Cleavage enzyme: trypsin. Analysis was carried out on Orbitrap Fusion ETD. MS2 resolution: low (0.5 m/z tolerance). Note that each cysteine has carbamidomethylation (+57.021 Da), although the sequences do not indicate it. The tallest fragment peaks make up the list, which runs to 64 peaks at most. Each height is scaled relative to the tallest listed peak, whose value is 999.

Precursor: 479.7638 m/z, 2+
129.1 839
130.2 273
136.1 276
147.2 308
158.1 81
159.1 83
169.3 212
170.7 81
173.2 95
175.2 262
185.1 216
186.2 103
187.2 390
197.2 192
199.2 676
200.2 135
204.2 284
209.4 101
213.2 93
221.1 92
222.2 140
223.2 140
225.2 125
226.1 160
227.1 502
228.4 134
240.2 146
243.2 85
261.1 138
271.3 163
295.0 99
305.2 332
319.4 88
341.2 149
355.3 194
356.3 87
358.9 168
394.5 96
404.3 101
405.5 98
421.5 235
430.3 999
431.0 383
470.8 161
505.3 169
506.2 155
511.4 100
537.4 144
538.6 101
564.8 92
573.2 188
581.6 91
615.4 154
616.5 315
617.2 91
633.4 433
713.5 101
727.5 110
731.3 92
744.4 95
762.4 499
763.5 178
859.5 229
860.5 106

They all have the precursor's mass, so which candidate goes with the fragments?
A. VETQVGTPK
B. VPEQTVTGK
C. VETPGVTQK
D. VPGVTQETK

(B)
Matched ions (b and y): 3 for A, 10 for B, 3 for C and 6 for D.

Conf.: secure
Peak identities: 147.2 [y1], 204.2 [y2], 305.2 [y3], 404.3 [y4], 505.3 [y5], 633.4 [y6], 762.4 [y7], 859.5 [y8], 430.3 [y8++], 197.2 [b2], 129.1 [y1-H2O], 187.2 [y2-NH3], 615.4 [y6-H2O], 744.4 [y7-H2O], 169.3 [a2], 470.8 [precursor-H2O++], 763.5 [y7 iso1], 860.5 [y8 iso1]